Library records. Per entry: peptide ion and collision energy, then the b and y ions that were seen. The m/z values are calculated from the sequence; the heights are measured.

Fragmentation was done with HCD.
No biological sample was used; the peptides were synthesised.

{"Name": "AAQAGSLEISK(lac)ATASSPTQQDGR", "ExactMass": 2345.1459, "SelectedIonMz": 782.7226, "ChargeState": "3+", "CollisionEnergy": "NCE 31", "peak_list": [[801.385,100,"y7+"],[175.119,97,"y1+"],[975.449,89,"y9+"],[271.140,85,"b3+"],[888.417,69,"y8+"],[232.140,60,"y2+"],[401.196,55,"y7++"],[1147.534,49,"y11+"],[1046.486,47,"y10+"],[143.081,36,"b2+"],[399.199,32,"b5+"],[704.332,28,"y6+"],[603.284,26,"y5+"],[1218.571,25,"y12+"],[841.441,24,"b9+"],[342.177,23,"b4+"],[686.359,18,"b14++"],[475.226,18,"y4+"],[486.231,15,"b6+"],[488.228,15,"y9++"],[728.357,13,"b8+"],[347.167,13,"y3+"],[600.317,13,"b12++"],[753.363,11,"y14++"],[1058.014,8,"b21++"],[1505.719,8,"y14+"],[574.271,7,"y11++"],[729.875,5,"b15++"],[609.789,5,"y12++"],[352.670,2,"y6++"],[444.712,2,"y8++"],[928.473,1,"b10+"]]}

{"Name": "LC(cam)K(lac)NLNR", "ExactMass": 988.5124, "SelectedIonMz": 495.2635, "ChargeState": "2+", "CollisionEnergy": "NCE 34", "peak_list": [[716.405,100,"y5+"],[516.289,55,"y4+"],[175.119,14,"y1+"],[289.162,13,"y2+"],[402.246,13,"y3+"],[358.706,3,"y5++"]]}

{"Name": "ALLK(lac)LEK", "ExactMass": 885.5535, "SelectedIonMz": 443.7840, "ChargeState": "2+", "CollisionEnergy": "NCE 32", "peak_list": [[702.440,100,"y5+"],[185.128,67,"b2+"],[589.356,49,"y4+"],[147.113,41,"y1+"],[389.239,23,"y3+"],[351.723,13,"y5++"],[276.155,10,"y2+"],[815.524,9,"y6+"],[408.265,5,"y6++"],[498.329,3,"b4+"],[298.213,2,"b3+"],[611.413,1,"b5+"],[740.455,1,"b6+"]]}

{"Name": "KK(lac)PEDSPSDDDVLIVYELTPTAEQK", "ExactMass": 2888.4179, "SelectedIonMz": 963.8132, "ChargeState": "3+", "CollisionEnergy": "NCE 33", "peak_list": [[673.352,100,"y6+"],[774.399,48,"y7+"],[1179.589,42,"y10+"],[693.307,32,"b12++"],[1286.538,27,"b11+"],[643.773,26,"b11++"],[1016.526,25,"y9+"],[749.849,24,"b13++"],[1278.658,24,"y11+"],[1385.607,24,"b12+"],[1498.691,22,"b13+"],[887.483,22,"y8+"],[329.218,19,"b2+"],[757.373,15,"b6+"],[475.251,13,"y4+"],[806.391,9,"b14++"],[275.171,9,"y2+"],[1611.775,8,"b14+"],[147.113,7,"y1+"],[1391.742,6,"y12+"],[1171.511,6,"b10+"],[670.341,6,"b5+"],[404.214,5,"y3+"],[576.299,4,"y5+"],[528.746,4,"b9++"],[586.259,3,"b10++"]]}